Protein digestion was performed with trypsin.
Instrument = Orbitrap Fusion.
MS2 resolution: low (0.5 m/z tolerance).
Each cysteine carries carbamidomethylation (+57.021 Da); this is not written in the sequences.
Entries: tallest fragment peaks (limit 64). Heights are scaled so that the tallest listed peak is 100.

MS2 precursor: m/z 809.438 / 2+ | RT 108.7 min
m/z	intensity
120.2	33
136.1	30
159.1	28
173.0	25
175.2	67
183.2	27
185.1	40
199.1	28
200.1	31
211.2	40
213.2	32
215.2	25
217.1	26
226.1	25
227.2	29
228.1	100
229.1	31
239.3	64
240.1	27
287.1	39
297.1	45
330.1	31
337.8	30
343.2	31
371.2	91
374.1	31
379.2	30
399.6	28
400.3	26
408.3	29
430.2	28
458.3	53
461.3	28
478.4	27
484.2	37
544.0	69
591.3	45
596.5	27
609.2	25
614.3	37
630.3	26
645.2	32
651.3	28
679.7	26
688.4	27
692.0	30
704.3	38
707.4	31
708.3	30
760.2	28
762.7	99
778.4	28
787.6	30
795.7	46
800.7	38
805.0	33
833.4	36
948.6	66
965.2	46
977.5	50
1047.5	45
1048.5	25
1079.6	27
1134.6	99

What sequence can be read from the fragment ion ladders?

Precursor: m/z 809.438; charge: 2+; neutral mass: 1616.861 Da.

y ions, from the C-terminus, starting at water plus a proton (19.018):
y1 175.2: +156.2 = R
y? 478.4: +303.2 = perhaps F + R, or M(+15.99) + R (order unknown)
y? 591.3: +112.9 = L/I
y? 704.3: +113.0 = L/I
y? 833.4: +129.1 = E
y? 948.6: +115.2 = D
y? 1047.5: +98.9 = V
y? 1134.6: +87.1 = S
End of the y ladder to MH+: 483.3 = an unread stretch

b ladder, starting at 1.007 for a proton, read from the N-terminus:
b? 371.2: +370.2 = an unread stretch
b? 484.2: +113.0 = L/I

Reading, N- to C-terminus: [370.2]LSVDELL[303.2]R (unresolved stretches are given as masses). L is written for L/I.

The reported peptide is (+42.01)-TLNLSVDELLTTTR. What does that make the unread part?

- (+42.01)-TLN: calculated 370.185, observed 370.2
- TTT: calculated 303.143, observed 303.2
The whole peptide comes to 1616.862 Da, against 1616.861 measured.

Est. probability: 0.99
What each peak is: 1134.6: y10, 371.2: b3, 175.2: y1, 948.6: y8, 591.3: y5, 1047.5: y9, 800.7: parent-18^2+, 704.3: y6, 484.2: b4, 833.4: y7, 343.2: a3, 408.3: y7-18^2+, 461.3: y4-17, 478.4: y4, 1048.5: y9 M+1